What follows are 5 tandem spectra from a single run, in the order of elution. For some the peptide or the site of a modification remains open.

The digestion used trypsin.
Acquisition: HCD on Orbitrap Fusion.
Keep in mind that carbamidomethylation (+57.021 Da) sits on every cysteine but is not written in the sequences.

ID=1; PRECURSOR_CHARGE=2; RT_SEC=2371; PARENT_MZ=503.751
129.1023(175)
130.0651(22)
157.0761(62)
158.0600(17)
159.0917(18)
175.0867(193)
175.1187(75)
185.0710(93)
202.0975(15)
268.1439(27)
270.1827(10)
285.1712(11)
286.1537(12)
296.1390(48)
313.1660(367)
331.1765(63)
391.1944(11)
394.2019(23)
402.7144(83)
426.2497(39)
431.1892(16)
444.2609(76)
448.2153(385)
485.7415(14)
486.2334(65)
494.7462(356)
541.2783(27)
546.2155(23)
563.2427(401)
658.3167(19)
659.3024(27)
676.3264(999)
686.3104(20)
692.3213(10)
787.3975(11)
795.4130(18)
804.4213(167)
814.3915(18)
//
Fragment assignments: no assignments
Top candidate: not identified

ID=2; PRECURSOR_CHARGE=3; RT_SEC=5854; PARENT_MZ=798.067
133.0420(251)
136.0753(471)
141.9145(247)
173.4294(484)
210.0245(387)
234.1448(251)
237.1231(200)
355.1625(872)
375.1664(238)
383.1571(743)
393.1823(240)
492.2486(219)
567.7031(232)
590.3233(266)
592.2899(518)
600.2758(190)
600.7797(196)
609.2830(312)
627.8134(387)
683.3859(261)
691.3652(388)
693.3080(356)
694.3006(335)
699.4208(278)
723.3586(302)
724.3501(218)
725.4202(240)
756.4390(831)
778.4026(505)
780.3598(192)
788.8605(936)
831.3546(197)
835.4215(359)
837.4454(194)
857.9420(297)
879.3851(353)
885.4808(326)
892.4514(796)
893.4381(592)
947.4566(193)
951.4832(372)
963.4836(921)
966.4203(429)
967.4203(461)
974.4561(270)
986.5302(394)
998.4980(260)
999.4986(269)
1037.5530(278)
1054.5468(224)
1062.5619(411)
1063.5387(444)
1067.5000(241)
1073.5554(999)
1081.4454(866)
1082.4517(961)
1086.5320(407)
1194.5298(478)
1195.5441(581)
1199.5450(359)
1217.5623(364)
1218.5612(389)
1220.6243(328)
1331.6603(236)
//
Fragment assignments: 590.32 -> y5; 691.37 -> y6 +T; 778.40 -> y7 +S; 892.45 -> y8 +N; 963.48 -> y9 +A; 1062.56 -> y10 +V; 857.94 -> y16++; 393.18 -> b3 +YTQ; 492.25 -> b4 +V; 1217.56 -> b10; 609.28 -> b10++; 375.17 -> b3-H2O; 1199.55 -> b10-H2O; 600.28 -> b10-H2O++; 600.78 -> b10-NH3++; 893.44 -> b16-NH3++; 237.12 -> a2; 136.08 -> immonium Y; 1218.56 -> b10 iso1
Top candidate: YTQVWSHDVTIVANSTEASRK
Confidence in the match: firm
Mods: none | Bonds covered: 10 of 20

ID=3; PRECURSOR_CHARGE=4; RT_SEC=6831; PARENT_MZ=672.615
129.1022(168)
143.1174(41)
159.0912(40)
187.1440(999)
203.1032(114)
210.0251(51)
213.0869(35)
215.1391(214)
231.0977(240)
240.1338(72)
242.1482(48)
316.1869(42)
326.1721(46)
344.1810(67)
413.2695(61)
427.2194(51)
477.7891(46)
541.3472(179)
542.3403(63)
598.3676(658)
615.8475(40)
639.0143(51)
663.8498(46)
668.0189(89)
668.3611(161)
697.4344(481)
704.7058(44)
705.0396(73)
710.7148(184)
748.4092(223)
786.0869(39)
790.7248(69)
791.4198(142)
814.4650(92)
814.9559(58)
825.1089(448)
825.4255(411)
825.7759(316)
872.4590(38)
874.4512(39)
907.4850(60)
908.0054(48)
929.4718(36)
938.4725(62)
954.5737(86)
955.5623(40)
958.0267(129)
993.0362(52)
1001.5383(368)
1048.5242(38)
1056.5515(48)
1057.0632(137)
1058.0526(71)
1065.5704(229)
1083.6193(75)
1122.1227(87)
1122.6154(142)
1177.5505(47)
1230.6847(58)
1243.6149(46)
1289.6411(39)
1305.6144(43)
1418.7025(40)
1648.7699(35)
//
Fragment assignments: 541.35 -> y5; 598.37 -> y6 +G; 697.43 -> y7 +V; 413.27 -> y8++ +K; 954.57 -> y9 +E; 477.79 -> y9++; 1083.62 -> y10 +E; 1230.68 -> y11 +F; 615.85 -> y11++; 814.47 -> y14++ +RQI; 958.03 -> y17++ +TAD; 639.01 -> y17+++; 1001.54 -> y18++ +S; 668.02 -> y18+++; 1065.57 -> y19++ +Q; 710.71 -> y19+++; 1122.12 -> y20++ +I; 748.41 -> y20+++; 791.42 -> y21+++ +E; 825.11 -> y22+++ +T; 215.14 -> b2 +TL; 316.19 -> b3 +T; 874.45 -> b8; 993.04 -> y18-NH3++; 1056.55 -> y19-H2O++; 1057.06 -> y19-NH3++; 427.22 -> b4-H2O; 187.14 -> a2; 668.36 -> prec-NH3++++; 203.10 -> internal TE-CO; 213.09 -> internal TE-H2O; 231.10 -> internal TE; 242.15 -> internal IQ; 326.17 -> internal LTE-H2O; 344.18 -> internal LTE; 1122.62 -> y20++ iso1
Top candidate: TLTEIQSTADRQIFEEKVGPLVGR
Confidence in the match: firm
Mods: none | Bonds covered: 15 of 23

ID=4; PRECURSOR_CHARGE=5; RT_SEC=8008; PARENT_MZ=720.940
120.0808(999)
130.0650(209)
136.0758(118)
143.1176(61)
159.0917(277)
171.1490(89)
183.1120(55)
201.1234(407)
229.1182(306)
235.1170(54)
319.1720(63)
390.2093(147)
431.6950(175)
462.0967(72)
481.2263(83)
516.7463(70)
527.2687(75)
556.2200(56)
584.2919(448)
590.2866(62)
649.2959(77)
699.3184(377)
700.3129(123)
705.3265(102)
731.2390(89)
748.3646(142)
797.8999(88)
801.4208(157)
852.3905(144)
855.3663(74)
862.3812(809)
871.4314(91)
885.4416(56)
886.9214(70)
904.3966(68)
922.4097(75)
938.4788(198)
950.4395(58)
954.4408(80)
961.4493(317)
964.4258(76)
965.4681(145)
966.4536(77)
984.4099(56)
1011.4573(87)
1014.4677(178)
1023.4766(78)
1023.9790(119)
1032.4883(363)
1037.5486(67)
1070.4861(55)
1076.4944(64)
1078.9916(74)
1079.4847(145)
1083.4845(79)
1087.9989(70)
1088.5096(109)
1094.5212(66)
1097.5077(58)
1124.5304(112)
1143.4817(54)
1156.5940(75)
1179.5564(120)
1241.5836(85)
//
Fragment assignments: 319.17 -> y3 +GSR; 390.21 -> y4 +A; 527.27 -> y5 +H; 584.29 -> y6 +G; 699.32 -> y7 +D; 862.38 -> y8 +Y; 431.70 -> y8++; 961.45 -> y9 +V; 481.23 -> y9++; 1032.49 -> y10 +A; 516.75 -> y10++; 1179.56 -> y11 +F; 590.29 -> y11++; 922.41 -> y16++; 1124.53 -> y20++; 229.12 -> b2 +VE; 984.41 -> b9; 1083.48 -> b10 +V; 1094.52 -> b30+++; 1014.47 -> y10-H2O; 201.12 -> a2; 649.30 -> internal PHGLED; 120.08 -> immonium F; 136.08 -> immonium Y; 159.09 -> immonium W
Top candidate: VEMEDAHTAVVGIPHGLEDWSFFAVYDGHAGSR via the M+1 peak
Confidence in the match: good
Mods: none | Bonds covered: 14 of 32

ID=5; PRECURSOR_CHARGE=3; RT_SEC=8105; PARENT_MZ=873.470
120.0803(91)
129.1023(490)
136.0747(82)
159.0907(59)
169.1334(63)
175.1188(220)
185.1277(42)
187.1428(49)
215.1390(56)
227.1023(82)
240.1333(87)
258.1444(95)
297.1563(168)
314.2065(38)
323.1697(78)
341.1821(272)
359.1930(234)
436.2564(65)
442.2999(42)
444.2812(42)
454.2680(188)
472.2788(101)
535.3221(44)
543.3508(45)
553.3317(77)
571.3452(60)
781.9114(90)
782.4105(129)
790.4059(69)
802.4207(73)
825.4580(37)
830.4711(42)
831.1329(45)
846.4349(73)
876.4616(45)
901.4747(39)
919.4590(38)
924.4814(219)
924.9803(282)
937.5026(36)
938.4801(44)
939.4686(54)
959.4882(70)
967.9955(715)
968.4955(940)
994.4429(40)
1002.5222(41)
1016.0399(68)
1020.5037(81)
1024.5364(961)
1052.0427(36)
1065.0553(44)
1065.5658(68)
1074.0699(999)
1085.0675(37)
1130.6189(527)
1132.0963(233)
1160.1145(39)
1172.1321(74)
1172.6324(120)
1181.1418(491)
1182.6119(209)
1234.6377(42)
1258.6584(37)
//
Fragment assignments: 175.12 -> y1 +R; 790.41 -> y7; 919.46 -> y8 +E; 1020.50 -> y9 +T; 1234.64 -> y11 +TL; 781.91 -> y14++ +ATR; 846.43 -> y15++ +E; 924.48 -> y17++ +VG; 968.00 -> y18++ +S; 1024.54 -> y19++ +L; 1074.07 -> y20++ +V; 1130.62 -> y21++ +I; 1181.14 -> y22++ +T; 258.14 -> b2 +[+42.0106]-SK; 359.19 -> b3 +T; 472.28 -> b4 +I; 571.35 -> b5 +V; 959.49 -> y18-NH3++; 1016.04 -> y19-NH3++; 1065.06 -> y20-H2O++; 1065.57 -> y20-NH3++; 1172.13 -> y22-H2O++; 1172.63 -> y22-NH3++; 240.13 -> b2-H2O; 341.18 -> b3-H2O; 454.27 -> b4-H2O; 553.33 -> b5-H2O; 444.28 -> a4; 543.35 -> a5; 187.14 -> internal TI-CO; 215.14 -> internal TI; 314.21 -> internal TIV; 782.41 -> y14++ iso1; 924.98 -> y17++ iso1; 968.50 -> y18++ iso1
Top candidate: [+42.0106]-SKTIVLSVGEATRTLTEIQSTADR
Confidence in the match: fair
Other contenders: SK[+42.0106]TIVLSVGEATRTLTEIQSTADR [speculative]
Same sequence; the site is what is uncertain.